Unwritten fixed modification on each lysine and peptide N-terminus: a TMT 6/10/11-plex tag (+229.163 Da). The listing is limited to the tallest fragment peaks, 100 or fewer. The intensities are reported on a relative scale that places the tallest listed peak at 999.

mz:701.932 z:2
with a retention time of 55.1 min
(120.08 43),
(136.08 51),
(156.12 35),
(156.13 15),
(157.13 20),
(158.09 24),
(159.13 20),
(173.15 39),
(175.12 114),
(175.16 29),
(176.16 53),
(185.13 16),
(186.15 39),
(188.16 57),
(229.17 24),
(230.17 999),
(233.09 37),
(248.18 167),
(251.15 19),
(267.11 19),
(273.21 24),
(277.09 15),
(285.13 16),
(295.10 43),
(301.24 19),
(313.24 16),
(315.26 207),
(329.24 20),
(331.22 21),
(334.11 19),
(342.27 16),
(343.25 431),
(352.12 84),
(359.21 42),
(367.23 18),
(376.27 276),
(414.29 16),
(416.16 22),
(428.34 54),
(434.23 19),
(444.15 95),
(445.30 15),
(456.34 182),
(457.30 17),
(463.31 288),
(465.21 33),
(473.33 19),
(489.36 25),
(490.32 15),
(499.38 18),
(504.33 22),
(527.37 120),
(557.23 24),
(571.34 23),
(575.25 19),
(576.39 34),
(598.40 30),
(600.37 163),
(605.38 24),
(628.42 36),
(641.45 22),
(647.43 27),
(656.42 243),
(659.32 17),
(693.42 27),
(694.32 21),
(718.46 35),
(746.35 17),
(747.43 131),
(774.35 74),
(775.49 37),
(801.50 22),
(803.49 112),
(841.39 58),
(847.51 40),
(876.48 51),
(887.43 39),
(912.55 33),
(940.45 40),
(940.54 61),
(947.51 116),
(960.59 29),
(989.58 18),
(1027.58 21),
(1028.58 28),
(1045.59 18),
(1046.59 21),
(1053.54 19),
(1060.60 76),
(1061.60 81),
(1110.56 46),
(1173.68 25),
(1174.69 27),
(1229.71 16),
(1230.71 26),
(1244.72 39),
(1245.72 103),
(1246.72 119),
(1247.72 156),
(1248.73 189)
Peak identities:
* 120.08 = imm F
* 230.17 = tag ion
* 315.26 = a1
* 343.25 = b1
* 376.27 = y1
* 428.34 = a2
* 445.30 = y2-H2O
* 456.34 = b2
* 463.31 = y2
* 499.38 = a3
* 527.37 = b3
* 600.37 = y3
* 628.42 = a4
* 656.42 = b4
* 747.43 = y4
* 775.49 = a5
* 803.49 = b5
* 876.48 = y5
* 912.55 = a6
* 940.54 = b6
* 947.51 = y6
* 1027.58 = b7
* 1060.60 = y7
* 1061.60 = y7 13C
Hits:
* LIAEFHSK (confidence 90%)
Theoretical neutral mass: 1401.8386 Da | Matched intensity: 57% | Bond coverage: 7 of 7 | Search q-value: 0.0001 | Residues whose order the peaks leave open: none

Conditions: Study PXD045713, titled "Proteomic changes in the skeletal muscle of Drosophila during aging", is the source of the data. The origin of the sample is Drosophila melanogaster. Sample conditions: run type: fraction series; strain: w1118; material: thorax (skeletal muscle), male; mixed conditions: age 1 week and 8 weeks; fraction: 6. Digestion of the proteins employed trypsin. Spectra were recorded on Orbitrap Fusion using HCD fragmentation.